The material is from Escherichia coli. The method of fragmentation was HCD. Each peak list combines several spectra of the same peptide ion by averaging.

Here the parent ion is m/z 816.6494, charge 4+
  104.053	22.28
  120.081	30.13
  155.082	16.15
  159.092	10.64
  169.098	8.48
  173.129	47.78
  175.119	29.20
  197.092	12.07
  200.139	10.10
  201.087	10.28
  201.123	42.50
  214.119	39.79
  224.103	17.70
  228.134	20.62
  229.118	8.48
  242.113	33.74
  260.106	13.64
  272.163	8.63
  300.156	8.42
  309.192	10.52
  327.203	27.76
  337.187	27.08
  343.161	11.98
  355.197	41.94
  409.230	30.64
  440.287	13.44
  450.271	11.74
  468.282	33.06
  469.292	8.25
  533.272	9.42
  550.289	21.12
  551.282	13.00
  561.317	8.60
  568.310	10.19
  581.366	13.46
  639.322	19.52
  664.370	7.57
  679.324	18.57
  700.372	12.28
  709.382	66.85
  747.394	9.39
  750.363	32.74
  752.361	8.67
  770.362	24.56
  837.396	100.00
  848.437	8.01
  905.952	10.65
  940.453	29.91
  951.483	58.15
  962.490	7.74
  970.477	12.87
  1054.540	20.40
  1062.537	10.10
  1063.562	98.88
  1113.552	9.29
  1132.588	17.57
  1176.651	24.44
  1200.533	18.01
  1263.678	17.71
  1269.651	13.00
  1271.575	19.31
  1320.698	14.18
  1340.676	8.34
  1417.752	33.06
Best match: SLAESFAAN[+0.9840]FTAELDNAGLAHGTVQWFAAPR (highly likely)
Mods: deamidation on N9
Calculated mass: 3262.5683 Da
Matched intensity: 19%
Bond coverage: 12 of 30
Protein match: Glycine--tRNA ligase beta subunit (glyS, P00961)
Taxon: Escherichia coli
Fragment assignments:
* 175.119 = y1
* 561.317 = y5
* 747.394 = y6
* 1132.588 = y10
* 1269.651 = y11
* 1340.676 = y12
* 848.437 = y16^2+
* 905.952 = y17^2+
* 962.490 = y18^2+
* 1062.537 = y20^2+
* 201.123 = b2
* 272.163 = b3
* 173.129 = a2
* 120.081 = Imm-F
* 159.092 = Imm-W